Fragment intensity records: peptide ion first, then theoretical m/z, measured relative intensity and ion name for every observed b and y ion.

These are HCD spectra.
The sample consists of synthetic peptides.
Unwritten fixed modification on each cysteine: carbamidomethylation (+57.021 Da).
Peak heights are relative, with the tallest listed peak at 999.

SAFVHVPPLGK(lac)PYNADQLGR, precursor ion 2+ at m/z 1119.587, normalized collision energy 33
pic 159.076 / 21 (b2);
pic 175.119 / 65 (y1);
pic 306.145 / 150 (b3);
pic 405.213 / 92 (b4);
pic 473.283 / 132 (y4);
pic 542.272 / 610 (b5);
pic 641.341 / 286 (b6);
pic 799.420 / 250 (y14(2+));
pic 1033.506 / 106 (y9);
pic 1290.644 / 58 (y11);
pic 1500.781 / 69 (y13);
pic 1579.827 / 38 (b14);
pic 1597.833 / 999 (y14);
pic 1696.902 / 67 (y15)

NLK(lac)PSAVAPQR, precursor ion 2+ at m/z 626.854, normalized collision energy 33
pic 175.119 / 470 (y1);
pic 228.134 / 181 (b2);
pic 391.724 / 27 (b7(2+));
pic 400.230 / 25 (y3);
pic 428.250 / 56 (b3);
pic 471.267 / 28 (y4);
pic 525.303 / 668 (b4);
pic 612.335 / 520 (b5);
pic 641.373 / 29 (y6);
pic 683.372 / 87 (b6);
pic 782.441 / 999 (b7);
pic 853.478 / 209 (b8);
pic 950.531 / 605 (b9)

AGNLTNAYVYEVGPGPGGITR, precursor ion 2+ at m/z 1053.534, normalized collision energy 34
pic 175.119 / 194 (y1);
pic 243.109 / 289 (b3);
pic 276.167 / 52 (y2);
pic 356.193 / 84 (b4);
pic 571.283 / 44 (b6);
pic 600.346 / 100 (y6);
pic 642.321 / 156 (b7);
pic 657.368 / 106 (y7);
pic 754.421 / 466 (y8);
pic 805.384 / 46 (b8);
pic 811.442 / 894 (y9);
pic 904.452 / 68 (b9);
pic 910.510 / 374 (y10);
pic 1039.553 / 350 (y11);
pic 1196.558 / 43 (b11);
pic 1202.616 / 999 (y12);
pic 1301.685 / 615 (y13);
pic 1464.748 / 589 (y14);
pic 1535.785 / 207 (y15);
pic 1649.828 / 244 (y16);
pic 1750.876 / 163 (y17)

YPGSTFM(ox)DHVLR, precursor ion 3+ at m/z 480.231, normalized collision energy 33
pic 175.119 / 641 (y1);
pic 261.123 / 161 (b2);
pic 262.669 / 263 (y4(2+));
pic 288.203 / 570 (y2);
pic 318.145 / 87 (b3);
pic 320.182 / 89 (y5(2+));
pic 387.271 / 656 (y3);
pic 393.700 / 213 (y6(2+));
pic 467.234 / 436 (y7(2+));
pic 517.758 / 415 (y8(2+));
pic 524.330 / 998 (y4);
pic 561.274 / 364 (y9(2+));
pic 589.785 / 999 (y10(2+));
pic 638.311 / 306 (y11(2+));
pic 639.357 / 728 (y5);
pic 786.393 / 507 (y6);
pic 933.461 / 375 (y7);
pic 1034.509 / 79 (y8);
pic 1121.541 / 55 (y9);
pic 1178.562 / 171 (y10)

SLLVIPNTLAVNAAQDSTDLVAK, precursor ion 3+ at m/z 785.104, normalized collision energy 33
pic 147.113 / 157 (y1);
pic 159.113 / 277 (y3(2+));
pic 201.123 / 699 (b2);
pic 218.150 / 225 (y2);
pic 273.168 / 12 (y5(2+));
pic 314.207 / 999 (b3);
pic 317.218 / 94 (y3);
pic 413.276 / 627 (b4);
pic 430.302 / 107 (y4);
pic 526.360 / 110 (b5);
pic 545.329 / 64 (y5);
pic 646.377 / 78 (y6);
pic 733.409 / 219 (y7);
pic 758.404 / 19 (y15(2+));
pic 838.503 / 34 (b8);
pic 848.436 / 344 (y8);
pic 914.476 / 96 (y18(2+));
pic 971.018 / 29 (y19(2+));
pic 976.495 / 295 (y9);
pic 1022.624 / 43 (b10);
pic 1047.532 / 392 (y10);
pic 1118.569 / 186 (y11);
pic 1232.612 / 347 (y12);
pic 1331.680 / 171 (y13);
pic 1402.717 / 176 (y14);
pic 1515.801 / 71 (y15);
pic 1616.849 / 22 (y16)

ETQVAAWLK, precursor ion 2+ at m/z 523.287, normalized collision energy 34
pic 147.113 / 408 (y1);
pic 231.098 / 71 (b2);
pic 260.197 / 441 (y2);
pic 359.156 / 52 (b3);
pic 446.276 / 402 (y3);
pic 517.313 / 426 (y4);
pic 588.350 / 999 (y5);
pic 687.419 / 640 (y6);
pic 815.477 / 182 (y7)